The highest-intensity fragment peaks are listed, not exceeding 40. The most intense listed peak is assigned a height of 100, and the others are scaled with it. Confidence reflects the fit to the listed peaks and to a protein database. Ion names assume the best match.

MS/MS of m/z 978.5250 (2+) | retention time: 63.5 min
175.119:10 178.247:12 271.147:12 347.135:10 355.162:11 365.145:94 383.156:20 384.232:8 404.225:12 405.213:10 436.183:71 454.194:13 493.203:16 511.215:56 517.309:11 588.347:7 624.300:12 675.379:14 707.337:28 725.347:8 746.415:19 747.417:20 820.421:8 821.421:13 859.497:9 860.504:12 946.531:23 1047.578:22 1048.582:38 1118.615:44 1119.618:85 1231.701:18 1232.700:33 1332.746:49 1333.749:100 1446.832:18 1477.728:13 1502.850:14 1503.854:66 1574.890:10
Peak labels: {"b4-H2O": 365.15, "b5-H2O": 436.18, "b6": 511.22, "y13": 1332.75, "y11": 1118.62, "b8-H2O": 707.34, "y9": 946.53, "y10": 1047.58, "b4": 383.16, "y7": 746.42, "y12": 1231.70, "b6-H2O": 493.20, "y15": 1502.85, "y6": 675.38, "b5": 454.19, "b7": 624.30, "y3": 404.23, "y4": 517.31, "a4": 355.16, "y1": 175.12, "y8": 859.50, "b9-H2O": 820.42, "b8": 725.35, "y5": 588.35}
Putative peptide: (+26)-DGPSAGITIATSIASALTQR (prob. 85%)
PTMs: an acetaldehyde adduct on the N-terminus
Calculated monoisotopic mass: 1955.0324 Da
Mass error: +1.6 ppm
Share of listed intensity explained: 56%
Bond coverage: 15 of 19
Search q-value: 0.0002
Protein: Lon protease (lon, A0A2M8TTH5)
Protein positions: 704-723
Species: Prevotella intermedia
Precursor neutral mass: 1955.035 Da

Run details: The sample derives from Prevotella intermedia ATCC 25611 = DSM 20706. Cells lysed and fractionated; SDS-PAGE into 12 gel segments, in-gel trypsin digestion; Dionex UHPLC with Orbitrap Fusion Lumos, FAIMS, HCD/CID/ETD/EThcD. Protease for the digest: trypsin. Recorded with HCD fragmentation (instrument: Orbitrap Fusion Lumos).